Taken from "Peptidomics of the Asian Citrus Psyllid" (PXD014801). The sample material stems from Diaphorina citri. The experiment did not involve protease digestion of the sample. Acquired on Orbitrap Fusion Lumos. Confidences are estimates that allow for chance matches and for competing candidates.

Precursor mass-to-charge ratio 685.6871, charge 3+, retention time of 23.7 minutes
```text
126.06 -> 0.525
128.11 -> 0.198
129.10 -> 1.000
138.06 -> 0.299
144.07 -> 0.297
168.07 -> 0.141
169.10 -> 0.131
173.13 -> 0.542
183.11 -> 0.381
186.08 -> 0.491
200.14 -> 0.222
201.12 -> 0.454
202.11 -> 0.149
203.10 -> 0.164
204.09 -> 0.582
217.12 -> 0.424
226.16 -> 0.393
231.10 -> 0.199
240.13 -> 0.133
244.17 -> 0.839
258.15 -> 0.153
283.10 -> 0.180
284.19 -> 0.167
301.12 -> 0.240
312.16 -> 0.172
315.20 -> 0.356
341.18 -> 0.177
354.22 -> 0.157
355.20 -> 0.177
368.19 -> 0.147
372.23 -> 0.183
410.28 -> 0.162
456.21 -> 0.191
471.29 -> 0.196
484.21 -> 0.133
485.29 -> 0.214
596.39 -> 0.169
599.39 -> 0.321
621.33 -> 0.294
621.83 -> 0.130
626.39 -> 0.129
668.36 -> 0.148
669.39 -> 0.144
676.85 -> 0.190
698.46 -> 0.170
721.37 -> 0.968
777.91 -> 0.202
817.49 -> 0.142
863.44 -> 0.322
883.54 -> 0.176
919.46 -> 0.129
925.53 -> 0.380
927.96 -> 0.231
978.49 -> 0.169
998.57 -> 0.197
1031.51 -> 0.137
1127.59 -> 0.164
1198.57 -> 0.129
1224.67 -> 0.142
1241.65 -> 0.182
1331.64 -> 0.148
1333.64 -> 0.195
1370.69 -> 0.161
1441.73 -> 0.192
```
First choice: VTEGNIAENEDNAVKVQPK, probability 0.99
Mods: none | Elemental formula: C86H143N25O33 | Mass error: +5.6 ppm | Matched intensity: 57% | Protein: Signal recognition particle subunit SRP68 (LOC103508514, A0A1S4EAW6) | Organism: Diaphorina citri | Observed mass: 2054.039 Da
Fragment annotation:
mz,ion
129.10,y1-H2O
173.13,a2
183.11,b2-H2O
201.12,b2
203.10,int. TE-CO
226.16,y2-H2O
231.10,int. TE
244.17,y2
283.10,int. EGN-H2O
301.12,int. EGN
312.16,b3-H2O
354.22,y3-H2O
355.20,y3-NH3
372.23,y3
471.29,y4
484.21,b5-NH3
599.39,y5
621.33,y11^2
676.85,y12-H2O^2
698.46,y6
721.37,y13^2
777.91,y14^2
863.44,y16^2
883.54,y8
919.46,y17-NH3^2
927.96,y17^2
978.49,y18^2
998.57,y9
1127.59,y10
1241.65,y11
1370.69,y12
1441.73,y13